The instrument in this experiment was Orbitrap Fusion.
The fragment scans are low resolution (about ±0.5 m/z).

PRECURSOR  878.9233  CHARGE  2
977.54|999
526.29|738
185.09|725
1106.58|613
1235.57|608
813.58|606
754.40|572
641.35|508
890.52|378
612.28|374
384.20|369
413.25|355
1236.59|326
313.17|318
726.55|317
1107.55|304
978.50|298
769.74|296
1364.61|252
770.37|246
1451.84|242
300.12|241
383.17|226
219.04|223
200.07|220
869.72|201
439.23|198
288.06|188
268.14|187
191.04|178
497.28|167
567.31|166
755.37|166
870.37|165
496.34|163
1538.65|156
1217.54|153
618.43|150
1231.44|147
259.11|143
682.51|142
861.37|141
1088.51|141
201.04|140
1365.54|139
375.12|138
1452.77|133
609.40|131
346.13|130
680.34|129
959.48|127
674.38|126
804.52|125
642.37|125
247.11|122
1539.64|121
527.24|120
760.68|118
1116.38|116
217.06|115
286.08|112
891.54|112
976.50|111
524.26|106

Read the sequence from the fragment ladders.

The precursor at m/z 878.9233 with charge 2+ has a neutral mass of 1755.832 Da.

Beginning at water plus a proton (19.018), read the y ions from the C-terminus:
y(n) 185.09: +166.07 = residues not identified by this step
y(n) 300.12: +115.03 = D
y(n) 413.25: +113.13 = L/I
y(n) 526.29: +113.04 = L/I
y(n) 641.35: +115.06 = D
y(n) 754.40: +113.05 = L/I
y(n) 890.52: +136.12 = residues not identified by this step
y(n) 977.54: +87.02 = S
y(n) 1106.58: +129.04 = E
y(n) 1235.57: +128.99 = E
y(n) 1364.61: +129.04 = E
y(n) 1451.84: +87.23 = S
y(n) 1538.65: +86.81 = S
Step from the last y ion to MH+: 218.19 = a gap consistent with A + F, or A + M(+15.99), or M + S

b series, reading in from the N-terminus, initial value a proton (1.007):
b2 219.04: +218.03 = a gap consistent with A + F, or A + M(+15.99), or M + S
b(n) 1116.38: +897.34 = residues not identified by this step
b(n) 1231.44: +115.06 = D

These singly charged ions give only part of the sequence: <218.03>SSEEES<136.12>LDLLD<166.07>. Leu and Ile weigh the same, so both are written L.

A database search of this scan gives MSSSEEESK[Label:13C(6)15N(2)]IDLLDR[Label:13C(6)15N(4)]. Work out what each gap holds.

- MS: calculated 218.073, observed 218.03
- K[Label:13C(6)15N(2)]: calculated 136.109, observed 136.12
- R[Label:13C(6)15N(4)]: calculated 166.109, observed 166.07
The peptide's calculated mass is 1755.832 Da.

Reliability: 0.99
Fragment annotation: y8 977.54; y4 526.29; y1 185.09; y9 1106.58; y10 1235.57; y14²⁺ 813.58; y6 754.40; y5 641.35; y7 890.52; y3 413.25; y10 13C 1236.59; y12²⁺ 726.55; y9 13C 1107.55; y8 13C 978.50; y11 1364.61; y13²⁺ 770.37; y12 1451.84; y2 300.12; b2 219.04; precursor-H2O²⁺ 869.72; b3-H2O 288.06; a2 191.04; y6 13C 755.37; y13 1538.65; y10²⁺ 618.43; b11 1231.44; a10 or y9-H2O 1088.51; y11 13C 1365.54; b4-H2O 375.12; y12 13C 1452.77; y10-H2O²⁺ 609.40; y8-H2O 959.48; y14-H2O²⁺ 804.52; y5 13C 642.37; y13 13C 1539.64; y4 13C 527.24; b10 1116.38; y7 13C 891.54